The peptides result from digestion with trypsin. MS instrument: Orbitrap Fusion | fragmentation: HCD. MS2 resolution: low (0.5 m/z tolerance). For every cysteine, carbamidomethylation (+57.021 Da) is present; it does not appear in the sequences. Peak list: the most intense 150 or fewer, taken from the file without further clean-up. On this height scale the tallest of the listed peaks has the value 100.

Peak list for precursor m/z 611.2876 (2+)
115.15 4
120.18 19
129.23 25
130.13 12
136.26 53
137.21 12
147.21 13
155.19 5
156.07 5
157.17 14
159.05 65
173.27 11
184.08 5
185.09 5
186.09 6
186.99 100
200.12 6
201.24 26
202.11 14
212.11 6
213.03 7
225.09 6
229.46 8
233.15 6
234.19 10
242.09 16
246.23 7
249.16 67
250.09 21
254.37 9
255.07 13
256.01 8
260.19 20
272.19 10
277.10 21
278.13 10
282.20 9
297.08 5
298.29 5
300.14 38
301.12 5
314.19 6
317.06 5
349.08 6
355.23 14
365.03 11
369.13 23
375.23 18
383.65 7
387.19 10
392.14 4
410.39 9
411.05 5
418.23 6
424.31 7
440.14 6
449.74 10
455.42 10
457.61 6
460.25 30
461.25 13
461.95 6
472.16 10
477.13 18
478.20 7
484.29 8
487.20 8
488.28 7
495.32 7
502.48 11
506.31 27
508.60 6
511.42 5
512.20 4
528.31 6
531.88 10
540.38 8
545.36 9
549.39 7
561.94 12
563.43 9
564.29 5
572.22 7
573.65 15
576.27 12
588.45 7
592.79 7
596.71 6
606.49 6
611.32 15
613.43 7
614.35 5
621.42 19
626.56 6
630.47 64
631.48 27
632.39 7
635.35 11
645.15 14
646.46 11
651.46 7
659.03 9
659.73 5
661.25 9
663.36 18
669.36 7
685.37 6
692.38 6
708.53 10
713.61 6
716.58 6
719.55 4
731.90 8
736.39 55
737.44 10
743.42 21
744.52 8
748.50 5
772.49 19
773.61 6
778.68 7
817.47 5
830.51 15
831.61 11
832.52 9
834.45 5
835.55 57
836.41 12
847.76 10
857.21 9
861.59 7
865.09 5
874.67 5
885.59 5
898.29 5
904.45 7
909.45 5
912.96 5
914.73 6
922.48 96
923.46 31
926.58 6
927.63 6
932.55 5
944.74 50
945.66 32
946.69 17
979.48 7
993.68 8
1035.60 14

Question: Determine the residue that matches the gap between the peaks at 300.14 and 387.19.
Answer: gap=87.05; residue=serine (S); residue mass=87.03

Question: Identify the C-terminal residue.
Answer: The residue is lysine (K).

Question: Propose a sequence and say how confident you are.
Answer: DALSVDDMDLK, probability 0.99

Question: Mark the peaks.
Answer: y1 +K = 147.21 | y2 +L = 260.19 | y3 +D = 375.23 | y4 +M = 506.31 | y5 +D = 621.42 | y6 +D = 736.39 | y7 +V = 835.55 | y8 +S = 922.48 | y9 +L = 1035.60 | b2 +DA = 186.99 | b3 +L = 300.14 | b4 +S = 387.19 | y1-18 = 129.23 | y7-18 = 817.47 | y8-18 = 904.45 | b3-18 = 282.20 | b4-18 = 369.13 | a2 = 159.05 | a3 = 272.19 | y6 13C = 737.44 | y7 13C = 836.41 | y8 13C = 923.46

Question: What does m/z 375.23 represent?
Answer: You are looking at y3 at m/z 375.23, which corresponds to the last 3 residues (DLK), charge 1+.